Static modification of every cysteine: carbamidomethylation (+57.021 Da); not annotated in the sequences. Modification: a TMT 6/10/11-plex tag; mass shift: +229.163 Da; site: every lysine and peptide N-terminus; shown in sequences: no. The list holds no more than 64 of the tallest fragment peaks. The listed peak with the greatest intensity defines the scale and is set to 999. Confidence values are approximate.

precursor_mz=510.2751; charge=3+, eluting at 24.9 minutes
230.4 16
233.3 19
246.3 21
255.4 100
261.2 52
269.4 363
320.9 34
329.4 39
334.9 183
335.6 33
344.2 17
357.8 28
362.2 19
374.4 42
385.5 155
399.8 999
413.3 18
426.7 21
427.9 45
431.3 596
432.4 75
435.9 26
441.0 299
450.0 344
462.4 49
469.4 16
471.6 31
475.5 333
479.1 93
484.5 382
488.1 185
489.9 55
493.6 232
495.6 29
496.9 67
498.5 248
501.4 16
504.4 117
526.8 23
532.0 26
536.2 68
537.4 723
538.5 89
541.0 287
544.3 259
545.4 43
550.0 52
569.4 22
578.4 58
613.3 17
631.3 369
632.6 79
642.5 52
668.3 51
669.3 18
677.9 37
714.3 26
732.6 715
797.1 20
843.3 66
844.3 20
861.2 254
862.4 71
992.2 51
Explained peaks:
246.3: y2
374.4: y3
544.3: y5
631.3: y6
732.6: y7
861.2: y8
496.9: y9^2+
329.4: b1
537.4: b3
269.4: b3^2+
668.3: b4
334.9: b4^2+
450.0: b6^2+
493.6: b7^2+
550.0: b8^2+
578.4: b9^2+
642.5: b10^2+
677.9: b11^2+
441.0: b6-H2O^2+
484.5: b7-H2O^2+
541.0: b8-H2O^2+
431.3: y4 or y8^2+
488.1: y9-H2O^2+ or y9-NH3^2+
504.4: prec-H2O^3+
538.5: b3 13C
545.4: y5 13C
669.3: b4 13C
862.4: y8 13C
Interpretation: VAHMETSLGQAR
P(correct): 0.99
Lower-ranked matches: none
PTMs: only the fixed ones
Theoretical neutral mass: 1527.8031 Da
Explained intensity: 67%
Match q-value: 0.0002
Organism: Homo sapiens
Stretches of unproven order: A2-H3

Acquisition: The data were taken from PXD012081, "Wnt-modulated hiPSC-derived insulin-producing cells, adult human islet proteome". The sample derives from Homo sapiens. Sample conditions: run type: fraction series; material: hiPSC-derived pancreatic endocrine cells and adult pancreatic islets (mixed in TMT pool); extract: basic pH reversed-phase peptide fraction. The digesting enzyme was trypsin. Run on Orbitrap Fusion, fragmented with CID. The fragment scans are low resolution (about ±0.5 m/z).